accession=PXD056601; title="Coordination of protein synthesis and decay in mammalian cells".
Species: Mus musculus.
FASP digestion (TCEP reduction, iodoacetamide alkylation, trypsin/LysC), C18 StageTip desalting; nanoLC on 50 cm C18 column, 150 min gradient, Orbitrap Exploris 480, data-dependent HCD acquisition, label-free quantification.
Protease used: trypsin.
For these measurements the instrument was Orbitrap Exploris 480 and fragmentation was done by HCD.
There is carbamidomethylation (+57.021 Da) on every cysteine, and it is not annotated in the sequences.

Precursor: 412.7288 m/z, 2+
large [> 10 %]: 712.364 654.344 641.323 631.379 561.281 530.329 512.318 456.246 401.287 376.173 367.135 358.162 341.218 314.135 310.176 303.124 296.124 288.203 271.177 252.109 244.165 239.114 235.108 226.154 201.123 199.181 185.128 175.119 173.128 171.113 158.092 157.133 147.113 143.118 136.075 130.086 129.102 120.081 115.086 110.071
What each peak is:
147.113: y1
244.165: y2
341.218: y3
456.246: y4
654.344: y6
171.113: b2
129.102: y1-H2O
130.086: y1-NH3
226.154: y2-H2O
143.118: a2
296.124: internal PTD-H2O
314.135: internal PTD
Best candidate: VAPTDPPK (confident)
PTMs: none
Molecular formula: C37H61N9O12
Monoisotopic mass: 823.4440 Da
Precursor error: -1.1 ppm
Bonds covered: 5 of 7
From protein: Inverted formin-2 (Inf2, Q0GNC1)
Location: 1035-1042
Organism: Mus musculus
Neutral mass: 823.443 Da
Stretches of unproven order: V1-A2, P3-T4
Likely co-fragmented peptide: THHNDTELIR, charge 3, m/z 412.54; its peaks: y1 175.119, b2 239.114, y2 288.203, b3 376.173, y3 401.287, y4 530.329, y5 631.379